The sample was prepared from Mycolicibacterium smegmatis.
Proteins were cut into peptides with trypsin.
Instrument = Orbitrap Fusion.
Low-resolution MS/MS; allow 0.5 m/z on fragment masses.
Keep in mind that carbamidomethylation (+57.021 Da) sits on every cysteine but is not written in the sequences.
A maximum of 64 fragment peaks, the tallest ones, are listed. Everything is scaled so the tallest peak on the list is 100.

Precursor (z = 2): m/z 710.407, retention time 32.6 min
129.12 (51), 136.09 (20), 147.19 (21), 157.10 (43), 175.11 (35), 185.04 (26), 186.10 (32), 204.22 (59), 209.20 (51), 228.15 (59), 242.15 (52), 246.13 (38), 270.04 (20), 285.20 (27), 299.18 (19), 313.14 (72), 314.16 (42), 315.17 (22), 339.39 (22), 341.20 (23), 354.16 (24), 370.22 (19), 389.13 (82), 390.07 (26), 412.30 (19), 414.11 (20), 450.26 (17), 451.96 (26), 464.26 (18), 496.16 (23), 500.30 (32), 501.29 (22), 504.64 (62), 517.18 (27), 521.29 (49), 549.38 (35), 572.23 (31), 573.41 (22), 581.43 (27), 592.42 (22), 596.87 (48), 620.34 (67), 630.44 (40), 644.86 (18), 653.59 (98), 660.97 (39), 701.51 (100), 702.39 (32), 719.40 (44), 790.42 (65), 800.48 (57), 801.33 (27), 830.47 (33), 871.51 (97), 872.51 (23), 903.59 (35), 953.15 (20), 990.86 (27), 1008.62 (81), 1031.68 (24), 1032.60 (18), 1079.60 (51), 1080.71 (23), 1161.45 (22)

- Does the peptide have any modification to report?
  The answer is no.

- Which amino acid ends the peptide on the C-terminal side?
  K, that is, lysine.

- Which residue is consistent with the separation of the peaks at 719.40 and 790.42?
  Gap 71.02: alanine (A), residue mass 71.04.

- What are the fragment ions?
  y1 +K (147.19) | y2 +G (204.22) | y4 +GQ (389.13) | y5 +Q (517.18) | y6 +L (630.44) | y8 +VA (800.48) | y9 +A (871.51) | y10 +H (1008.62) | y11 +A (1079.60) | y12++ +L (596.87) | y14++ +GA (660.97) | b2 +VG (157.10) | b3 +A (228.15) | b4 +L (341.20) | b5 +A (412.30) | b6 +H (549.38) | b7 +A (620.34) | b8 +V (719.40) | b9 +A (790.42) | b10 +L (903.59) | b11 +Q (1031.68) | y2-H2O (186.10) | a2 (129.12) | a6 (521.29) | y4 isotope (390.07) | y8 isotope (801.33) | y9 isotope (872.51) | b11 isotope (1032.60) | y11 isotope (1080.71)

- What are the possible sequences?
  VGALAHAVALQGQGK
How sure: 99%

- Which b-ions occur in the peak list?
  b2, b3, b4, b5, b6, b7, b8, b9, b10 and b11.

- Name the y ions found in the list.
  y1, y2, y4, y5, y6, y8, y9, y10, y11, y12 and y14.

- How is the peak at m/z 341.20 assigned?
  That's b4 at m/z 341.20, in other words the first 4 residues (VGAL), charge 1+.

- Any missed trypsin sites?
  None were missed.